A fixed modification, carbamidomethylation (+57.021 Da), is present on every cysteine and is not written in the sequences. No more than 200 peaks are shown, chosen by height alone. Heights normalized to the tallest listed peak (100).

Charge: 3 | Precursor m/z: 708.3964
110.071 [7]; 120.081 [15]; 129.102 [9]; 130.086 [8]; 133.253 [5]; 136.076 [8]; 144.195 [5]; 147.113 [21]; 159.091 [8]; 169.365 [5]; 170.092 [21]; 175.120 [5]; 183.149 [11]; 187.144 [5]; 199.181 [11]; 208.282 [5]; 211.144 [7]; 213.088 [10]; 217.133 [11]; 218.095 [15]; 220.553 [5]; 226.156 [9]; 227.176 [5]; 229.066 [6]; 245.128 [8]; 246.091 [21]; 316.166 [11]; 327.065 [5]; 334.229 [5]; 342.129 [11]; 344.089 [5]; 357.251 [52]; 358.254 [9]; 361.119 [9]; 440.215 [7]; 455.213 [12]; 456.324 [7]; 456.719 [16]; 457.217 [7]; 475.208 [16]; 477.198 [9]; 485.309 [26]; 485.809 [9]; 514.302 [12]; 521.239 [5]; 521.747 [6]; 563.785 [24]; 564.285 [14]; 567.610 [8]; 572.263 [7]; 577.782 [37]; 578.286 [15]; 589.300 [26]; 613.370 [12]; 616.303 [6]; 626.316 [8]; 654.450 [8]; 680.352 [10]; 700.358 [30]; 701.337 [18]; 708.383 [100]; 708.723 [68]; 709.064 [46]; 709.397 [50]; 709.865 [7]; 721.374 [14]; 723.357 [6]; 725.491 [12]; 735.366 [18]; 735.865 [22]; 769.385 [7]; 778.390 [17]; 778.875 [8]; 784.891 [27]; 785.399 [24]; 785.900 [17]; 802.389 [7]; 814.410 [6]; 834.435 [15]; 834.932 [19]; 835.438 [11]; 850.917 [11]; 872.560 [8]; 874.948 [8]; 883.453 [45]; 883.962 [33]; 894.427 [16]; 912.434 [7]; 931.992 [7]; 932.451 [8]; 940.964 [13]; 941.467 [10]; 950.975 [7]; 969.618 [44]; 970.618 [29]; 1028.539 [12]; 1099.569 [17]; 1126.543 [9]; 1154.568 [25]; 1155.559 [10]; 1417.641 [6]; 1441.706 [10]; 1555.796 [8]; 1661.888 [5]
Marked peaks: 147.113 (y1 +K), 357.251 (y3 +PL), 456.324 (y4 +V), 654.450 (y6 +VV), 725.491 (y7 +A), 872.560 (y8 +F), 969.618 (y9 +P), 485.309 (y9(2+)), 475.208 (b4), 572.263 (b5 +P), 700.358 (b6 +K), 912.434 (b8 +PD), 456.719 (b8(2+)), 521.239 (b9(2+) +E), 1154.568 (b10 +L), 577.782 (b10(2+)), 626.316 (b11(2+) +P), 735.366 (b13(2+) +FA), 784.891 (b14(2+) +V), 834.435 (b15(2+) +V), 129.102 (y1-H2O), 130.086 (y1-NH3), 894.427 (b8-H2O), 874.948 (b16-H2O(2+)), 316.166 (internal PFA), 342.129 (internal PDE), 455.213 (internal PDEL), 514.302 (internal PFAVV), 613.370 (internal PFAVVV), 120.081 (F immonium), 358.254 (y3+i), 457.217 (b8(2+)+i), 485.809 (y9(2+)+i), 578.286 (b10(2+)+i), 735.865 (b13(2+)+i), 785.399 (b14(2+)+i), 785.900 (b14(2+)+2i), 834.932 (b15(2+)+i), 835.438 (b15(2+)+2i), 970.618 (y9+i)
Plausible peptides:
1) GRTCPKPDELPFAVVVPLK (99%)
Elemental formula: C97H159N25O26S
Monoisotopic mass: 2122.1609 Da
Bonds covered: 13 of 18
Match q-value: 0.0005
Protein match: Beta-2-glycoprotein 1 (Apoh, A6HK92)
Position in protein: 20-38
Measured neutral mass: 2122.167 Da

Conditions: The sample was prepared from Rattus norvegicus. Recorded for this sample: material: decellularized polycaprolactone fiber reinforced biotube. Peptides were produced with trypsin as the protease. Instrument: Orbitrap Fusion, HCD.